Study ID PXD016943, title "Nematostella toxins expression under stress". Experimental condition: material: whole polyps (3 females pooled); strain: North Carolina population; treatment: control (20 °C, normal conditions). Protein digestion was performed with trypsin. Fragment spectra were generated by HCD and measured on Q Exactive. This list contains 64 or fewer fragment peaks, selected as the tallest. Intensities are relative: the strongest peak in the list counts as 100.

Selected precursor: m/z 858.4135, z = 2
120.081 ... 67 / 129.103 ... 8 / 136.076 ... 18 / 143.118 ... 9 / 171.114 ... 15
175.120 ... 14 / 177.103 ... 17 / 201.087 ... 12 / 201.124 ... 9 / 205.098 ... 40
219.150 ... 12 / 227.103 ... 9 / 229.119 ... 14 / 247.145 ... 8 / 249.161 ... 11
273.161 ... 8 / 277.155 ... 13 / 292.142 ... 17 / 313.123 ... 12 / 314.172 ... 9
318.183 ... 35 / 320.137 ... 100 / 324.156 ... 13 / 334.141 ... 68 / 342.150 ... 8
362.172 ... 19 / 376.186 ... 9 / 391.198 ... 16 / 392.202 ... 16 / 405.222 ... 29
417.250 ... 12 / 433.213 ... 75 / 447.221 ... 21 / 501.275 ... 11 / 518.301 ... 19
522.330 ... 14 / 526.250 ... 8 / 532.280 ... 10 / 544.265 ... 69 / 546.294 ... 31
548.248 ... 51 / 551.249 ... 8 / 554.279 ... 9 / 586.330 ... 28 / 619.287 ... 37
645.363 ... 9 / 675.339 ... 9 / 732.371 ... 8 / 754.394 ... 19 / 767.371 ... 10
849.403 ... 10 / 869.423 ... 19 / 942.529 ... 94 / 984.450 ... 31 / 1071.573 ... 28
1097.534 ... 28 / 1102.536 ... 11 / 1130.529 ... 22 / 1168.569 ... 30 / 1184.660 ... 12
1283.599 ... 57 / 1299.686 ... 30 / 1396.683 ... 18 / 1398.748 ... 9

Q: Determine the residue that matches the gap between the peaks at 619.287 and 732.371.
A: The gap comes to 113.084. The residue that fits is leucine or isoleucine (L/I), residue mass 113.084.

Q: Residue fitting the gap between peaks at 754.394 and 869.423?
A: The distance between the peaks is 115.029, which fits the residue mass of aspartate (D), 115.027.

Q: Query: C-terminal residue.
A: Arginine (R)

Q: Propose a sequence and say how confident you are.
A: [Gln->pyro-Glu]-QAHLDALDDSLTMFR 99%

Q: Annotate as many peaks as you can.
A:
| m/z | ion |
|---|---|
| 120.081 | imm F |
| 175.120 | y1+ |
| 201.124 | int SL |
| 229.119 | int LD |
| 292.142 | a3+ |
| 320.137 | b3+ |
| 433.213 | int SLTM |
| 548.248 | b5+ |
| 554.279 | y4+ |
| 619.287 | b6+ |
| 732.371 | b7+ |
| 754.394 | y6+ |
| 767.371 | y13++ |
| 849.403 | parent-H2O++ |
| 869.423 | y7+ |
| 984.450 | y8+ |
| 1097.534 | y9+ |
| 1168.569 | y10+ |
| 1283.599 | y11+ |
| 1396.683 | y12+ |

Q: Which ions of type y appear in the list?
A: y1, y4, y6, y7, y8, y9, y10, y11, y12 and y13.

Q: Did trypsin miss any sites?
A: The peptide contains none.

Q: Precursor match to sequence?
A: Referenced to the computed m/z of 858.4065, the error is +8.1 ppm.